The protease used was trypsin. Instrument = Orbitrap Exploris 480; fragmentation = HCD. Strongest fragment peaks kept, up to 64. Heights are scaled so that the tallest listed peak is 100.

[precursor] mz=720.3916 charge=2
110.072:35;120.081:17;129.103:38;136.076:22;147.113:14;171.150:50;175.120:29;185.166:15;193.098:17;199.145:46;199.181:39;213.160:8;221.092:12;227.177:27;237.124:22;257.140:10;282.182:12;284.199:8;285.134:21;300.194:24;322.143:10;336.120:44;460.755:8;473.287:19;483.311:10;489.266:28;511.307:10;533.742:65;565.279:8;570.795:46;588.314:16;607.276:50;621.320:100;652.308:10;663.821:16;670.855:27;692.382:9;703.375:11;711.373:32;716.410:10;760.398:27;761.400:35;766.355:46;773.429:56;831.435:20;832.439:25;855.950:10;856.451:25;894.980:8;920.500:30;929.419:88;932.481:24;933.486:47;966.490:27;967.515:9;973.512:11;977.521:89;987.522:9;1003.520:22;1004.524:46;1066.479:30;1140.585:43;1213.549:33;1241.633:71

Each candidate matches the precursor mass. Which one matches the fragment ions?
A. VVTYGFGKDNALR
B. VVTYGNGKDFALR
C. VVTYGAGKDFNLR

It's A: VVTYGFGKDNALR. The b and y ion matches total 16 for A, 12 for B and 12 for C.

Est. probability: 99%
Peak labels:
120.081  imm(F)
136.076  imm(Y)
171.150  a2
175.120  y1
199.145  b2
282.182  b3-H2O
300.194  b3
322.143  int TYG
460.755  y8^2
473.287  y4
489.266  y9^2
570.795  y10^2
588.314  y5
621.320  y11^2
670.855  y12^2
716.410  y6
773.429  y7
920.500  y8
977.521  y9
1140.585  y10
1241.633  y11
Probably co-isolated: GYDVATAGSGAEALR/2 at m/z 719.36, with b2 221.092, b3 336.120, b6 607.276, y7 703.375, y8 760.398, y9 831.435, y10 932.481, y11 1003.520